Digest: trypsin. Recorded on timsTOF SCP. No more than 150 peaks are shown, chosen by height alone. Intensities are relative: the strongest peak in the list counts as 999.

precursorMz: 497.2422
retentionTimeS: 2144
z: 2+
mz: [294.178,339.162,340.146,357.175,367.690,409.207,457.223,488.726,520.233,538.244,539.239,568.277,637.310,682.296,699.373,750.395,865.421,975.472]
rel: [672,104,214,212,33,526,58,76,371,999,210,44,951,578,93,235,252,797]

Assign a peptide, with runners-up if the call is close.
QDLVEDFK
Certainty: confident

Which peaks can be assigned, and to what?
538.244 is y4 | 637.310 is y5 | 294.178 is y2 | 682.296 is b6-18 | 409.207 is y3 | 520.233 is y4-18 | 865.421 is y7 | 750.395 is y6 | 340.146 is b3-17 | 357.175 is b3 | 339.162 is b3-18 | 488.726 is precursor-17(2+) | 457.223 is internal DLVE

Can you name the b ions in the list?
b3.